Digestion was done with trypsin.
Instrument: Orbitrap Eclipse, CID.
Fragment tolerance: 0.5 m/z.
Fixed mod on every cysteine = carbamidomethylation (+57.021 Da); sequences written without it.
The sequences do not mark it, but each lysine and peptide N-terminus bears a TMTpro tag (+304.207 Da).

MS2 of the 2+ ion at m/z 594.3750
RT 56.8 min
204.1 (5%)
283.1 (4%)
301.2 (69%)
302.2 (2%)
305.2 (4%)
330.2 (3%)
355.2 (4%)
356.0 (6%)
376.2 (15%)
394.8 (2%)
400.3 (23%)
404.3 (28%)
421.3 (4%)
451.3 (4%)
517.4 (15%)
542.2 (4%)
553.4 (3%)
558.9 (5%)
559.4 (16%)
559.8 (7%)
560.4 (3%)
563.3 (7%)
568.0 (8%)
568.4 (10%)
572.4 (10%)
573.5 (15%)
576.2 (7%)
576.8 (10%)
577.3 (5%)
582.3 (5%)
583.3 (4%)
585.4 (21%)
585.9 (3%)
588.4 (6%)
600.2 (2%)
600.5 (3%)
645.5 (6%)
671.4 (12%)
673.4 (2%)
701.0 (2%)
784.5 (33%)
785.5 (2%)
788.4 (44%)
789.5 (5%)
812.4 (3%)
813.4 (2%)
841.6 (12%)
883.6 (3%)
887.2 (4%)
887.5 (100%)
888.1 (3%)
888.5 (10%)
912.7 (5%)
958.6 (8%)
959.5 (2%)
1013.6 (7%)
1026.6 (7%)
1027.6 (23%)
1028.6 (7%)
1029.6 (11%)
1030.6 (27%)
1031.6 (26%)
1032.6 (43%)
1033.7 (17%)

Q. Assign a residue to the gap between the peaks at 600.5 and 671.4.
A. They sit 70.9 apart, and that matches alanine (A) (residue mass 71.0).

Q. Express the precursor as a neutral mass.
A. M = (m/z − 1.00728) × 2 = 1186.735 Da.

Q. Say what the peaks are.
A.
y6: 600.5
y7: 671.4
y8: 784.5
b1: 404.3
b2: 517.4
b3: 588.4
b4: 645.5
b6: 841.6
b7: 912.7
b8: 1013.6
y3-NH3: 330.2
y6-H2O: 582.3
a1: 376.2
precursor-H2O++: 585.4
y8 isotope: 785.5

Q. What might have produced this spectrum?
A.
- VIAGPVATR - 99%